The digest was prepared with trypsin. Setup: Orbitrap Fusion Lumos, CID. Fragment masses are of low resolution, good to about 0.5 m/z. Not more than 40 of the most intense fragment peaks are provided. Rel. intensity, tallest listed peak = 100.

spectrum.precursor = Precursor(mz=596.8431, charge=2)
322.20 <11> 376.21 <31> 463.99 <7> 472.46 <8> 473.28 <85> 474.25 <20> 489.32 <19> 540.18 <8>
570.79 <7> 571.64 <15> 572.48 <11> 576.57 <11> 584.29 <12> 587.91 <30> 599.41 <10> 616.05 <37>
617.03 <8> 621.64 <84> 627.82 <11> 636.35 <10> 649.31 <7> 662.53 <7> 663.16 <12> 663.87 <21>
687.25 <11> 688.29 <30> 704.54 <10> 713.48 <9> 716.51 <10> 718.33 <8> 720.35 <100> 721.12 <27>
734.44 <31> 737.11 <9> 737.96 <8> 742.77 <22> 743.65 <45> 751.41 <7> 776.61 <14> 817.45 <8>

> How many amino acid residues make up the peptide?
Peptide length = 8 residues.

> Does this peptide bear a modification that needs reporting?
Yep: a TMT 6/10/11-plex tag on K8.

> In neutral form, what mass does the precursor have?
Neutral mass: 1191.672 Da; formula: (m/z − 1.00728) × 2.

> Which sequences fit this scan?
QLAEDFLK(tmt)
Estimated confidence: 0.98
Other contenders: none found

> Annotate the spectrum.
376.21 y1, 489.32 y2, 540.18 b5-NH3, 587.91 parent-H2O++, 636.35 y3, 687.25 b6-NH3, 751.41 y4, 817.45 b7

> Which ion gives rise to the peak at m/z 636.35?
Peak m/z 636.35 -> y3: the last 3 residues (FLK), charge 1+.